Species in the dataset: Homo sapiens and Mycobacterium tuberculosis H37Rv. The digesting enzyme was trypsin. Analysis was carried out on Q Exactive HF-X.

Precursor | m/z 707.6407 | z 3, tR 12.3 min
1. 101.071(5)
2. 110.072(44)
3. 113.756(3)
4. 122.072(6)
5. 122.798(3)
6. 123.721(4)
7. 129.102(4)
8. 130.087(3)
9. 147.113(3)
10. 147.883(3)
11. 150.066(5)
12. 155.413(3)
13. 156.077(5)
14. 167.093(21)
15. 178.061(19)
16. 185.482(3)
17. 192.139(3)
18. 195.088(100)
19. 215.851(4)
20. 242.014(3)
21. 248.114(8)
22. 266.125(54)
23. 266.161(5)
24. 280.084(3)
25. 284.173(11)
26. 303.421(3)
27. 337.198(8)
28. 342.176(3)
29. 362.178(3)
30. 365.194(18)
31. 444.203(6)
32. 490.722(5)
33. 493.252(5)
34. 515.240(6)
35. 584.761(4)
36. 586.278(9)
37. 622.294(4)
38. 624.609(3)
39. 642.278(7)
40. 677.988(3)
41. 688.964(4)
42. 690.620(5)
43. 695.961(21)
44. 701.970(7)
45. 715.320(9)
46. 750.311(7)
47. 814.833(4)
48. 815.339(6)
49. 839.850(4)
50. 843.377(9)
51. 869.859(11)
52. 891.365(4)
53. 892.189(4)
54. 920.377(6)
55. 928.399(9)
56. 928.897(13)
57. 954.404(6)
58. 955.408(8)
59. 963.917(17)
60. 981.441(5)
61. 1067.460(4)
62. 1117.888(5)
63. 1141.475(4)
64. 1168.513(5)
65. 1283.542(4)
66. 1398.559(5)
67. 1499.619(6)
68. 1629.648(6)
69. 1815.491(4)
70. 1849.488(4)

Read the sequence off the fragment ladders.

Since the precursor at m/z 707.6407 has charge 3+, its neutral mass is 2119.900 Da.

The y ions, taken from the C-terminus, build up from water plus a proton (19.018):
y1 147.113: +128.095 = K
y2 284.173: +137.060 = H
y3 444.203: +160.030 = C(+57.02)
y4 515.240: +71.037 = A
y5 586.278: +71.038 = A
y6 715.320: +129.042 = E
y7 843.377: +128.057 = Q
y9 1067.460: +224.083 = a gap that may be H + S (this step gives no order)
y10 1168.513: +101.053 = T
y11 1283.542: +115.029 = D
y12 1398.559: +115.017 = D
y13 1499.619: +101.060 = T
The whole peptide (MH+) lies 621.29 above the last y ion, matching a stretch of undetermined residues

Start at 1.007 (a proton) and follow the b series from the N-terminus:
b2 195.088: +194.081 = a gap that may be G + H (this step gives no order)
b3 266.125: +71.037 = A
b4 365.194: +99.069 = V
b5 493.252: +128.058 = Q
b6 622.294: +129.042 = E
b 1141.475: +519.181 = a stretch of undetermined residues

Joining the ladders at b 1141.475 and y 1067.460: 87.02 = S
Joining the ladders at b 1141.475 and y 843.377: 137.06 = H

That gives <194.081>AVQETDDTSHQEAAC(cam)HK; these steps do not settle the rest.

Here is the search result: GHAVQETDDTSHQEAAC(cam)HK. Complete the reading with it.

194.081 = GH (calculated 194.080)
The whole peptide comes to 2119.898 Da, against 2119.900 measured.

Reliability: 0.99
Fragment annotation:
101.071 immonium Q
110.072 immonium H
129.102 y1-H2O
130.087 y1-NH3
147.113 y1
167.093 a2
195.088 b2
248.114 b3-H2O
266.125 b3
266.161 y2-H2O
284.173 y2
337.198 a4
362.178 b7(2+)
365.194 b4
444.203 y3
490.722 y8(2+)
493.252 b5
515.240 y4
584.761 y10(2+)
586.278 y5
622.294 b6
642.278 y11(2+)
701.970 precursor-NH3(3+)
715.320 y6
750.311 y13(2+)
814.833 y14(2+)
815.339 y14(2+) isotope
843.377 y7
869.859 y15-H2O(2+)
928.399 y16(2+)
928.897 y16(2+) isotope
955.408 y17-NH3(2+)
963.917 y17(2+)
1067.460 y9
1141.475 b11
1168.513 y10
1283.542 y11
1398.559 y12
1499.619 y13